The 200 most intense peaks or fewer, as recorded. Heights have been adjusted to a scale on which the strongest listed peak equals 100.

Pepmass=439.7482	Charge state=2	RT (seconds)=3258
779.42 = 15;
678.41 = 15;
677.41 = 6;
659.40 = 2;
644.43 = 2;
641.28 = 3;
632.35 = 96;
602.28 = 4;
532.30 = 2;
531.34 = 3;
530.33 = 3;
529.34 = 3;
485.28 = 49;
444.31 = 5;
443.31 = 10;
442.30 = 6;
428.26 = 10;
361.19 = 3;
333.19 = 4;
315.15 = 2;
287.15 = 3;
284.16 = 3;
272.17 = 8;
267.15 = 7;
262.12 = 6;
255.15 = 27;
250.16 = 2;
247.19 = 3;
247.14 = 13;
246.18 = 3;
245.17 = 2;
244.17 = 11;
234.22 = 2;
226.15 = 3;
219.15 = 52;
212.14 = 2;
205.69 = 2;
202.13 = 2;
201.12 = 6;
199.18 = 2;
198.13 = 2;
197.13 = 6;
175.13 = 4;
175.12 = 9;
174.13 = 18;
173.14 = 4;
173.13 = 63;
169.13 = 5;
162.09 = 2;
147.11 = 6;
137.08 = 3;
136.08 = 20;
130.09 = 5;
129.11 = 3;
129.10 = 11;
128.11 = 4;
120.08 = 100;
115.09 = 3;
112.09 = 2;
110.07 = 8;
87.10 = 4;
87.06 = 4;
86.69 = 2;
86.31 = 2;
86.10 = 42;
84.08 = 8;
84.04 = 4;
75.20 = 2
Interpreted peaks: [(175.12, "y1 +R"), (272.17, "y2 +P"), (428.26, "y4 +GV"), (485.28, "y5 +G"), (632.35, "y6 +F"), (779.42, "y7 +F"), (247.14, "b2 +VF"), (255.15, "y2-NH3"), (219.15, "a2"), (169.13, "int(VP-CO)"), (197.13, "int(VP)"), (262.12, "int(FGG)"), (112.09, "R-NH3 immonium"), (120.08, "F immonium"), (129.11, "R immonium"), (198.13, "int(VP) M+1")]
Candidates, best first:
1. VFFGGVPR: 0.99
PTMs: none | Elemental formula: C43H63N11O9 | Calculated monoisotopic mass: 877.4810 Da | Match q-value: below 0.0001 | Protein: Protein phosphatase 2C domain-containing protein (TGME49_202610, S8GEE0) | Protein positions: 689-696 | Measured neutral mass: 877.482 Da | Order taken from the database: G5-V6

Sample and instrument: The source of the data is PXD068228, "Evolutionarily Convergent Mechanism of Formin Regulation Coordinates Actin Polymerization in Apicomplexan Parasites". Material from Toxoplasma gondii ME49 was analysed. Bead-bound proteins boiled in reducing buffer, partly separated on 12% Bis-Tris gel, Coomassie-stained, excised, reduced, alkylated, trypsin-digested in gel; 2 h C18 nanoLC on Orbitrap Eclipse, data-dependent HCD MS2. Sample conditions: strain: ME49; extract: in-gel tryptic digest. Digestion enzyme: trypsin. MS instrument: Orbitrap Eclipse.